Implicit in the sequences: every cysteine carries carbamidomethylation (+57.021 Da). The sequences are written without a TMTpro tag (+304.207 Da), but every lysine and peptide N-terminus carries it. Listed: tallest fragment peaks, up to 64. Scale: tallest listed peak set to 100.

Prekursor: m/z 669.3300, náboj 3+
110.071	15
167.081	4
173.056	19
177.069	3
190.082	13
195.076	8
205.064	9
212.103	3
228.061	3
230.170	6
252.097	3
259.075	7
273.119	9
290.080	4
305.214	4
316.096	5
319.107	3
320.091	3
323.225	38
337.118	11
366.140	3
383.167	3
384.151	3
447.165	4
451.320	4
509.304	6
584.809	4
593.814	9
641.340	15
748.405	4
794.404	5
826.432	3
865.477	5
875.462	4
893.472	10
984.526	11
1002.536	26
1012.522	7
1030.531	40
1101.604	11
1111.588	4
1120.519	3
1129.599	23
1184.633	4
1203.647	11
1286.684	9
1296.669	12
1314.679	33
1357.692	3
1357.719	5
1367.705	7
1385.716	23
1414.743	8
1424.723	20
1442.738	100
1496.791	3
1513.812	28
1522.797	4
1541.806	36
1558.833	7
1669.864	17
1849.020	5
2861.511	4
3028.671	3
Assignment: ECISVHVGQAGVQM[Oxidation]GN (near certain, 99%)
Elemental formula: C76[13C]7H137N23[15N]2O28S2 | Theoretical neutral mass: 2004.9682 Da | Precursor error: -0.0 ppm | Matched intensity: 75% | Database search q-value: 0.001 | Source protein: Tubulin alpha-4A chain (Tuba4a, Q5XIF6) | Location: 3-18 | Organism: Rattus norvegicus | Cleavage: one end was not made by the enzyme | Order not shown by the fragments: E1-S4, G15-N16
Peak identities: 1442.738: b(11), 1030.531: b(6), 1541.806: b(12), 1314.679: b(9), 1513.812: a(12), 1002.536: a(6), 1385.716: b(10), 1129.599: b(7), 1424.723: b(11)-H2O, 173.056: y(2)-NH3, 1669.864: b(13), 110.071: immonium H, 190.082: y(2), 1296.669: b(9)-H2O, 337.118: y(3), 1101.604: a(7), 893.472: b(5), 205.064: int(M[Oxidation]G), 1286.684: a(9), 593.814: b(8) 2+, 273.119: y(3)-CH4SO, 1414.743: a(11), 1367.705: b(10)-H2O, 1012.522: b(6)-H2O, 1357.719: a(10), 865.477: a(5), 794.404: b(4), 1111.588: b(7)-H2O, 584.809: b(8)-H2O 2+, 875.462: b(5)-H2O, 447.165: y(4)-H2O, 305.214: intact tag, 320.091: y(3)-NH3, 177.069: int(M[Oxidation]G-CO), 319.107: y(3)-H2O, 826.432: b(13)-H2O 2+

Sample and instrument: The analysed material came from Rattus norvegicus. Sample details: material: hippocampus; time: young adult (8 weeks old at start); tmt mix: ethanol gavage and water gavage rats; fraction: 19. Proteolysis was carried out with trypsin. Recorded on Q Exactive HF.